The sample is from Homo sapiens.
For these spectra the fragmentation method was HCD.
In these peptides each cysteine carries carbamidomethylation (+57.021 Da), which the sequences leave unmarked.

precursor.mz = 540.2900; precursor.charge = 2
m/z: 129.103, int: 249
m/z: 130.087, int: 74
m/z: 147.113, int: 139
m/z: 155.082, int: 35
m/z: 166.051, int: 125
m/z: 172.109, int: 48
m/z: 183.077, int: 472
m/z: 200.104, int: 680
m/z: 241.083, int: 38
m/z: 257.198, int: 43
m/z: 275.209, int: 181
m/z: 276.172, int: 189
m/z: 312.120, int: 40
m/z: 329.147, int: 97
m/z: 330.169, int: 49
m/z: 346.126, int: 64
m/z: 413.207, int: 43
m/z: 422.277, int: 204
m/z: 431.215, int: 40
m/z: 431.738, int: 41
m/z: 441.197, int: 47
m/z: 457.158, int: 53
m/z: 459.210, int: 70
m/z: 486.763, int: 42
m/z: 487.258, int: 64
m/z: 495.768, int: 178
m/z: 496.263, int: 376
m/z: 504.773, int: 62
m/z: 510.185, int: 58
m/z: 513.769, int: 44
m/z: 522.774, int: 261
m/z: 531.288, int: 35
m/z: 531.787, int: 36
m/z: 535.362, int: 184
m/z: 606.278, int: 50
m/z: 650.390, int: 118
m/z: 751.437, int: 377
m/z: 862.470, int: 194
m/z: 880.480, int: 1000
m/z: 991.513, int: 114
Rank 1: AQETDIFKK, 90%
Modified residues: none; Elemental formula: C48H78N12O16; Calculated mass: 1078.5659 Da; Error: -0.4 ppm; Share of listed intensity explained: 86%; Cleavages seen: 8 of 8; Taxon: Homo sapiens
Fragment assignments: y1-H2O at 129.103 | y1-NH3 at 130.087 | y1 at 147.113 | a2 at 172.109 | b2-NH3 at 183.077 | b2 at 200.104 | y2-H2O at 257.198 | y2 at 275.209 | internal FK at 276.172 | b3-NH3 at 312.120 | b3 at 329.147 | internal TDI at 330.169 | internal ETD at 346.126 | y3 at 422.277 | y7-H2O++ at 431.738 | internal ETDI at 459.210 | y8-H2O++ at 495.768 | y8-NH3++ at 496.263 | y8++ at 504.773 | precursor-H2O++ at 531.288 | precursor-H2O++ 13C at 531.787 | y4 at 535.362 | y5 at 650.390 | y6 at 751.437 | y7-H2O at 862.470 | y7 at 880.480 | y8-NH3 at 991.513